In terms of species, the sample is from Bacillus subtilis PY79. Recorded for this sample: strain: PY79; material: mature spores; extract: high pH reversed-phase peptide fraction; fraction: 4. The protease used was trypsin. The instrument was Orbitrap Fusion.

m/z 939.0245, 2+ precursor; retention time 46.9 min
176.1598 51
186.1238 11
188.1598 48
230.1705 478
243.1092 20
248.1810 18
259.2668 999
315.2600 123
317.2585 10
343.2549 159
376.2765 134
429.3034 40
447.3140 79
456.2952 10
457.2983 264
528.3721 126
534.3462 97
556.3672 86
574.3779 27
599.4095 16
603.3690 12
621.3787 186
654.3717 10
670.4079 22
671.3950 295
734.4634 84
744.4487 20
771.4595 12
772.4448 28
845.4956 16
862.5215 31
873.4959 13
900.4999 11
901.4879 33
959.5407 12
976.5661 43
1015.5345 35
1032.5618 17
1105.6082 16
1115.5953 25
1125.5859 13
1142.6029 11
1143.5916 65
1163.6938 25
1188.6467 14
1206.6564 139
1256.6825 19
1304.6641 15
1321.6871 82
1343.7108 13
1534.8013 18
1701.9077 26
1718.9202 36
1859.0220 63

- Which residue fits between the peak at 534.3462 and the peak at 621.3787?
  Gap of 87.0325 observed, consistent with residue mass 87.0320 for serine (S).

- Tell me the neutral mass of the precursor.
  The neutral mass is 1876.034 Da, from (m/z − 1.00728) × 2.

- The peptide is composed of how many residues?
  13 amino acid residues.

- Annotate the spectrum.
  230.1705 intact tag, 243.1092 int. NQ, 315.2600 a1, 343.2549 b1, 376.2765 y1, 429.3034 a2, 447.3140 y2, 457.2983 b2, 528.3721 a3, 534.3462 y3, 556.3672 b3, 603.3690 y4-H2O, 621.3787 y4, 654.3717 b4-NH3, 671.3950 b4, 734.4634 y5, 744.4487 a5, 772.4448 b5, 845.4956 y6-NH3, 862.5215 y6, 873.4959 a6, 901.4879 b6, 959.5407 y7-NH3, 976.5661 y7, 1015.5345 b7, 1105.6082 y8, 1115.5953 a8, 1125.5859 b8-H2O, 1143.5916 b8, 1188.6467 y9-H2O, 1206.6564 y9, 1256.6825 b9, 1304.6641 y10-NH3, 1321.6871 y10, 1343.7108 b10, 1534.8013 y12

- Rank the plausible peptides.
  [TMT6plex]-INVN[Deamidated]TENQISSAK[TMT6plex], 0.99